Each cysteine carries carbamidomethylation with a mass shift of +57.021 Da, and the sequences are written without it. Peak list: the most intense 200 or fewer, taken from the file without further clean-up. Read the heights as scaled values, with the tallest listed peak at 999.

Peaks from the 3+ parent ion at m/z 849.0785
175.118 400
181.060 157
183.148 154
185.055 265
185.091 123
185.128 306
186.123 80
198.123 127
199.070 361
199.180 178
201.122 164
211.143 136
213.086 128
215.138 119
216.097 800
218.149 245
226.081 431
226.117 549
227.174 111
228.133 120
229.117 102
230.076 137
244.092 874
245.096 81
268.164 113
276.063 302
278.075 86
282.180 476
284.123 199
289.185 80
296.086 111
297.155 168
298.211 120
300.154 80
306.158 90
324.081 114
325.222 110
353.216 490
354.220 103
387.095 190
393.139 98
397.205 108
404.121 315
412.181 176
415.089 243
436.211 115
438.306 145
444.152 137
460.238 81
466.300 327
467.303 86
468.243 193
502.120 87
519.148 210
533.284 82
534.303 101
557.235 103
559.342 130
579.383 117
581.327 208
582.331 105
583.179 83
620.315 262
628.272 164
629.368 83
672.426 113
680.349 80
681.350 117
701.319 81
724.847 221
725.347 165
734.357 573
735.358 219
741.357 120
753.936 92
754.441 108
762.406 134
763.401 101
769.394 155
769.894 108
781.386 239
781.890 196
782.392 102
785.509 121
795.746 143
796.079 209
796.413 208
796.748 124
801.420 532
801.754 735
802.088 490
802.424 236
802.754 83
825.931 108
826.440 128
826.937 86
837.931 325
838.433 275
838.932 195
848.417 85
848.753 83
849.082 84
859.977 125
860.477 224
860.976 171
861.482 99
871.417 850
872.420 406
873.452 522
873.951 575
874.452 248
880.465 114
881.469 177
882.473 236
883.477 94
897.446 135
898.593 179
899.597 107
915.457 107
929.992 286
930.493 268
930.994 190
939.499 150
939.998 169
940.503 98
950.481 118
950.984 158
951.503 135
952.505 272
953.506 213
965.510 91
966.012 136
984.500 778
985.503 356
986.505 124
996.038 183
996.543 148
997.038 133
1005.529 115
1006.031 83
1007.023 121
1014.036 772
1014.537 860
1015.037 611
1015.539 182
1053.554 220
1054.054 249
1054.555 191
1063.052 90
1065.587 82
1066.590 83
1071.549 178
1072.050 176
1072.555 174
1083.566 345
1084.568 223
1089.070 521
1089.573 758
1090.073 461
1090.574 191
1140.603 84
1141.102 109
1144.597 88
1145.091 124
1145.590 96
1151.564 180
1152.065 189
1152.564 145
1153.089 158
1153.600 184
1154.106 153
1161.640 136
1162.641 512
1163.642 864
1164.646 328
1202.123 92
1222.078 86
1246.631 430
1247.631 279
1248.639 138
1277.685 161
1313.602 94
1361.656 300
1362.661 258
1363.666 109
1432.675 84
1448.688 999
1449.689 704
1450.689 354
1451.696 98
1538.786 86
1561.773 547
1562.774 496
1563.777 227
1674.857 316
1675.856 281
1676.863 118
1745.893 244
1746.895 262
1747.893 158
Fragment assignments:
175.118 → y1 +R
306.158 → y2 +M
533.284 → y4 +NI
620.315 → y5 +S
734.357 → y6 +N
871.417 → y7 +H
436.211 → y7²⁺
984.500 → y8 +L
1083.566 → y9 +V
1246.631 → y10 +Y
1361.656 → y11 +D
1448.688 → y12 +S
724.847 → y12²⁺
1561.773 → y13 +L
781.386 → y13²⁺
1674.857 → y14 +L
837.931 → y14²⁺
1745.893 → y15 +A
873.452 → y15²⁺
929.992 → y16²⁺ +L
965.510 → y17²⁺ +A
1014.036 → y18²⁺ +P
1071.549 → y19²⁺ +D
1151.564 → y20²⁺ +C
244.092 → b2 +NE
404.121 → b3 +C
519.148 → b4 +D
1005.529 → y18-NH3²⁺
226.081 → b2-H2O
387.095 → b3-NH3
502.120 → b4-NH3
216.097 → a2
185.091 → internal-DP-CO
185.128 → internal-AL
199.180 → internal-LL-CO
201.122 → internal-LS
213.086 → internal-DP
227.174 → internal-LL
228.133 → internal-NI
276.063 → internal-CD
282.180 → internal-PAL
284.123 → internal-DPA
298.211 → internal-LAL
353.216 → internal-PALA
397.205 → internal-DPAL
444.152 → internal-CDPA
466.300 → internal-PALAL
579.383 → internal-PALALL
245.096 → b2 M+1
354.220 → internal-PALA M+1
467.303 → internal-PALAL M+1
725.347 → y12²⁺ M+1
735.358 → y6 M+1
781.890 → y13²⁺ M+1
782.392 → y13²⁺ M+2
838.433 → y14²⁺ M+1
838.932 → y14²⁺ M+2
872.420 → y7 M+1
873.951 → y15²⁺ M+1
874.452 → y15²⁺ M+2
930.493 → y16²⁺ M+1
930.994 → y16²⁺ M+2
966.012 → y17²⁺ M+1
985.503 → y8 M+1
986.505 → y8 M+2
1006.031 → y18-NH3²⁺ M+1
1014.537 → y18²⁺ M+1
1015.037 → y18²⁺ M+2
1015.539 → y18²⁺ M+3
1072.050 → y19²⁺ M+1
1072.555 → y19²⁺ M+2
1084.568 → y9 M+1
1152.065 → y20²⁺ M+1
1152.564 → y20²⁺ M+2
1247.631 → y10 M+1
1248.639 → y10 M+2
1362.661 → y11 M+1
1363.666 → y11 M+2
1449.689 → y12 M+1
1450.689 → y12 M+2
1451.696 → y12 M+3
1562.774 → y13 M+1
1563.777 → y13 M+2
1675.856 → y14 M+1
1676.863 → y14 M+2
1746.895 → y15 M+1
1747.893 → y15 M+2
Candidate sequences:
1. NECDPALALLSDYVLHNSNIMR - 99%
Modifications: only the fixed ones
Theoretical neutral mass: 2544.2101 Da
Mass error: +1.4 ppm
Bonds covered: 19 of 21
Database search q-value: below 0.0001
Source protein: 26S proteasome non-ATPase regulatory subunit 2 (PSMD2, A0A671XJV0)
Location: 453-474
Species: Sparus aurata
Residues the ladder does not order: N1-E2, N19-I20

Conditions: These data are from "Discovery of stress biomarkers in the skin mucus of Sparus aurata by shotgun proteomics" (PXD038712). Taxonomy: Sparus aurata. Experimental condition: material: skin mucus; treatment: repeated net-handling. The peptides come from proteins digested with trypsin. Spectrometer: Q Exactive.